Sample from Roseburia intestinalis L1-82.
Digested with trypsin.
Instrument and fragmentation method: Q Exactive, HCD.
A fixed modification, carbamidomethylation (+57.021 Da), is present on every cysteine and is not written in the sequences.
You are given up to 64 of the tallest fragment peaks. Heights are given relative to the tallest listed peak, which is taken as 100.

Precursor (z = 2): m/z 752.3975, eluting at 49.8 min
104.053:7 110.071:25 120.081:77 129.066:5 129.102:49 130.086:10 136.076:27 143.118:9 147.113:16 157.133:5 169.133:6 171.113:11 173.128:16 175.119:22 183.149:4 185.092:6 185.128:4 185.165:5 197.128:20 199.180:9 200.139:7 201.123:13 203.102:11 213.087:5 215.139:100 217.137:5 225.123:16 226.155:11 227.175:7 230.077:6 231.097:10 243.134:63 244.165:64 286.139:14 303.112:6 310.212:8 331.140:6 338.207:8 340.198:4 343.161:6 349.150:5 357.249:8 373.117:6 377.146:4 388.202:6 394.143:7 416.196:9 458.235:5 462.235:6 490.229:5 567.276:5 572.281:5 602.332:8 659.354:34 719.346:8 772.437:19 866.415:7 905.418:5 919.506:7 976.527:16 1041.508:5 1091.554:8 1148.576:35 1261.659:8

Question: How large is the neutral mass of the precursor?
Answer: Computed: 1502.780 Da. Method: (m/z − 1.00728) × 2.

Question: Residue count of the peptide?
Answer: Length: 15 residues.

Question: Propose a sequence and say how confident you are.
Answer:
- ELIGDGFIGGGMLPK 99%

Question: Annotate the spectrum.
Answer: 215.139 -> a2, 120.081 -> imm(F), 244.165 -> y2, 243.134 -> b2, 129.102 -> y1-H2O, 1148.576 -> y12, 659.354 -> y7, 772.437 -> y8, 976.527 -> y10, 225.123 -> b2-H2O, 147.113 -> y1, 286.139 -> int(IGD), 171.113 -> int(IG), 226.155 -> y2-H2O, 130.086 -> y1-NH3, 143.118 -> int(IG-CO), 199.180 -> int(LI-CO), 357.249 -> y3, 1091.554 -> y11, 1261.659 -> y13, 338.207 -> b3-H2O, 602.332 -> y6, 227.175 -> int(LI), 104.053 -> imm(M), 919.506 -> y9, 343.161 -> int(IGDG), 303.112 -> int(GGGM), 230.077 -> int(GDG), 567.276 -> b6-H2O, 377.146 -> int(GDGF)

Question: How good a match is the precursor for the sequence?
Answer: Calculated m/z: 752.3974; error: +0.1 ppm.

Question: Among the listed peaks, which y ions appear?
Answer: y1, y2, y3, y6, y7, y8, y9, y10, y11, y12 and y13.

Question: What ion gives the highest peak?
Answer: The ion observed at m/z 215.139 is a2. It represents the first 2 residues (EL), charge 1+, minus CO.

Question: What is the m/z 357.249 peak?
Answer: The ion y3 gives the peak at m/z 357.249; it corresponds to the last 3 residues (LPK), charge 1+.